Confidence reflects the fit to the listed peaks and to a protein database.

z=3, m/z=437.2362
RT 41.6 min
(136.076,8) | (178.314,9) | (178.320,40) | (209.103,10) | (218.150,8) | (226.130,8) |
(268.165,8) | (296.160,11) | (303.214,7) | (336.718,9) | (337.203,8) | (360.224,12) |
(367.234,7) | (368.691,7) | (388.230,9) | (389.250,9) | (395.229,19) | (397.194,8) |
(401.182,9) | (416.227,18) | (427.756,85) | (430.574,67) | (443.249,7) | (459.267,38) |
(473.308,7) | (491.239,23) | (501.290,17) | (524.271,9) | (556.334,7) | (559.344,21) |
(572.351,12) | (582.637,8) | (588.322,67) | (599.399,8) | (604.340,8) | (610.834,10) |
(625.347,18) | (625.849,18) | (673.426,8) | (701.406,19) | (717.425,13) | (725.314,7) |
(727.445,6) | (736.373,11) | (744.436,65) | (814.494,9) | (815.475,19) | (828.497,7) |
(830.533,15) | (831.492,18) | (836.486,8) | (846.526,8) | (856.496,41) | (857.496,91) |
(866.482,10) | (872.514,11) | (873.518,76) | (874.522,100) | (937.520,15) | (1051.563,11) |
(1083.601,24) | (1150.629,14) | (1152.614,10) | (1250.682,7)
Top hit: KIIVDSYGGMAR (90%)
Formula: C57H96N16O17S | Calculated monoisotopic mass: 1308.6860 Da | Precursor error: +0.6 ppm | Cleavages seen: 4 of 11 | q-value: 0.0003 | Observed mass: 1308.687 Da | Order not shown by the fragments: K1-D5, G8-A11
Annotated peaks:
m/z 136.076: imm Y
m/z 209.103: y4-NH3++
m/z 491.239: y5
m/z 524.271: b10-NH3++
m/z 673.426: c6
m/z 725.314: z7
m/z 836.486: c7
m/z 1152.614: c11

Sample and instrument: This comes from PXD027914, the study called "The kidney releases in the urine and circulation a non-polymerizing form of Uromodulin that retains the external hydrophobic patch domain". Sample details: organism: Homo sapiens; method: Orbitrap Fusion Lumos, trypsin digest, EThcD. The peptides result from digestion with trypsin. Fragmentation mode: EThcD.